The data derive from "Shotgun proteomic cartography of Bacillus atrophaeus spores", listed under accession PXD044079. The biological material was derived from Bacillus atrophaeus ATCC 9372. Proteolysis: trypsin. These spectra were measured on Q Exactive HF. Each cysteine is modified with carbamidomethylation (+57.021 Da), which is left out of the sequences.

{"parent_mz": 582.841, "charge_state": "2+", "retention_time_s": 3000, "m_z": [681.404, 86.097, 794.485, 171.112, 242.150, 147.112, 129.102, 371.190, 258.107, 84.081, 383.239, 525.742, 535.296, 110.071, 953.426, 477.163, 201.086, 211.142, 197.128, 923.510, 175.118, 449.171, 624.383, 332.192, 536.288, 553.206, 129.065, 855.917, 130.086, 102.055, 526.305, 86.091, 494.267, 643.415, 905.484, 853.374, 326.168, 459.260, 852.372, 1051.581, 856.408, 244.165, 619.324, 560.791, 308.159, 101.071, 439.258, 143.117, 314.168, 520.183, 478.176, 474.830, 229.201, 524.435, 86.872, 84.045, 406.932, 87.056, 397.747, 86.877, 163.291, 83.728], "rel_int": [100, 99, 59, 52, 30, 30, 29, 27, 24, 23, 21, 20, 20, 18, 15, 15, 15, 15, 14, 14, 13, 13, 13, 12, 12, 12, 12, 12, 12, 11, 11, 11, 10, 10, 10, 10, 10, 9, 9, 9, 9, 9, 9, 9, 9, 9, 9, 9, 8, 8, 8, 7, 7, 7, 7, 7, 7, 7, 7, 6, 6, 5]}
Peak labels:
- y6, 681.404
- immonium L/I, 86.097
- y7, 794.485
- b2, 171.112
- b3, 242.150
- y1, 147.112
- y1-H2O, 129.102
- b4, 371.190
- internal GAE, 258.107
- immonium K-NH3, 84.081
- y3, 383.239
- immonium H, 110.071
- internal AE, 201.086
- y5, 624.383
- internal GA, 129.065
- y1-NH3, 130.086
- immonium E, 102.055
- y4-NH3, 494.267
- y10, 1051.581
- immonium Q, 101.071
- a2, 143.117
- internal AEL, 314.168
- immonium E-H2O, 84.045
- y7++, 397.747
Matches:
1. LGAELGIQHVK, almost certain, 99%
Modifications: none | Elemental formula: C52H89N15O15 | Backbone bonds with an ion: 8 of 10 | Protein: UDP-N-acetylmuramoylalanine--D-glutamate ligase (murD, A0ABM5LW72) | Protein's organism: Bacillus atrophaeus | Measured neutral mass: 1163.667 Da | Order not fixed by the main ion series: I7-Q8, H9-V10